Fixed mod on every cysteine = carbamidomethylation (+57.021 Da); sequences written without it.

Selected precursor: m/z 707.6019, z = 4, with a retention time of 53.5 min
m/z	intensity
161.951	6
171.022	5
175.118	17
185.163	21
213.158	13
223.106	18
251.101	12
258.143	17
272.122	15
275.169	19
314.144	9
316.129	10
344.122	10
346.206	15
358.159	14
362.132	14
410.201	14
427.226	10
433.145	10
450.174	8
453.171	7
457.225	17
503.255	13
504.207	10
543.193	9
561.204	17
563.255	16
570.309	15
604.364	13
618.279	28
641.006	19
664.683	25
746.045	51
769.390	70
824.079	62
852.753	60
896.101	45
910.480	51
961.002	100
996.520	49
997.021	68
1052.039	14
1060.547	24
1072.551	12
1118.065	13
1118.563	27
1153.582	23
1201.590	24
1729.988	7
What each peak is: 175.118 y1 +R; 910.480 y16^2; 961.002 y17^2 +T; 641.006 y17^3; 996.520 y18^2 +A; 664.683 y18^3; 1060.547 y19^2 +Q; 1118.065 y20^2 +D; 1153.582 y21^2 +A; 769.390 y21^3; 852.753 y23^3 +SY; 272.122 b3 +AAE; 1052.039 y19-17^2; 504.207 b5-18; 223.106 internal-SY-28; 251.101 internal-SY; 997.021 y18^2 iso1; 1118.563 y20^2 iso1
Peptide: AAESYADQATATYNKLVERGEAALER (90%)
Monoisotopic mass: 2826.3784 Da
Mass error: +0.0 ppm
Share of listed intensity explained: 54%
Species: Mycolicibacterium smegmatis
Precursor neutral mass: 2826.378 Da
Residues the ladder does not order: A1-E3, S4-Y5, A11-E25
Probably mixed in: VLEDLLIDAEQR, charge 2, m/z 707.38; its peaks: 213.158 b2; 457.225 b4; 503.255 y4; 570.309 b5; 618.279 y5; 1072.551 y9; 1201.590 y10

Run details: Species: Mycolicibacterium smegmatis. The sample: material: cells; genotype: ApeB-FLAG; treatment: anhydrotetracycline induction; dose: 10 ng/mL anhydrotetracycline; time: stationary phase (24 h); medium: Middlebrook 7H9 with 0.2% glycerol and 0.05% Tween 80; extract: anti-FLAG immunoprecipitation eluate. Digested with trypsin. The instrument was Orbitrap Fusion Lumos, and the fragmentation method was HCD.